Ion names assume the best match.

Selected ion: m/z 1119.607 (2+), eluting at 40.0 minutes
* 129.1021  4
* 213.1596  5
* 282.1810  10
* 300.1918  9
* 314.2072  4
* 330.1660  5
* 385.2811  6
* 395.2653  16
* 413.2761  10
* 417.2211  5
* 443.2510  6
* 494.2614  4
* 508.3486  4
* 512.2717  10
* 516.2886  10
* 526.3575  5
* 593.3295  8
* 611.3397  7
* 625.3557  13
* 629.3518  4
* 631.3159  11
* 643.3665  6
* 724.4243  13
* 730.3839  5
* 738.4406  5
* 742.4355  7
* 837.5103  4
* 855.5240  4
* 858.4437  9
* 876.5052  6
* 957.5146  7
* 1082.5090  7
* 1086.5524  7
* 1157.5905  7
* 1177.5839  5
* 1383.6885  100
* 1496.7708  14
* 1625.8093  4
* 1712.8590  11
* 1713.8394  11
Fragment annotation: y3+ = 417.2211; y4+ = 516.2886; y5+ = 631.3159; y6+ = 730.3839; y7+ = 858.4437; y8+ = 957.5146; y9+ = 1086.5524; y10+ = 1157.5905; y12+ = 1383.6885; y13+ = 1496.7708; y14+ = 1625.8093; y15+ = 1712.8590; b2+ = 213.1596; b3+ = 300.1918; b4+ = 413.2761; b5+ = 526.3575; b7+ = 742.4355; b8+ = 855.5240; b3-H2O+ = 282.1810; b4-H2O+ = 395.2653; b5-H2O+ = 508.3486; b7-H2O+ = 724.4243; b8-H2O+ = 837.5103; a4+ = 385.2811; internal SII = 314.2072; internal ISE = 330.1660; internal IISE = 443.2510
Suggested sequence: LVSIISELPEAEVQVDVNQR
Match probability: 0.99
PTMs: none
Elemental formula: C97H164N26O34
Monoisotopic mass: 2237.1903 Da
Intensity explained: 77%
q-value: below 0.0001
Source protein: Beta sliding clamp (Amuc_0816, B2UQB4)
Protein positions: 74-93
Measured neutral mass: 2237.199 Da
Order taken from the database: L1-V2, P9-E10, N18-R20

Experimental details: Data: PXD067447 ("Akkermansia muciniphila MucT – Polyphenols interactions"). Material from Akkermansia muciniphila ATCC BAA-835 was analysed. Digestion enzyme: trypsin. Fragment spectra were generated by HCD and measured on Orbitrap Exploris 480.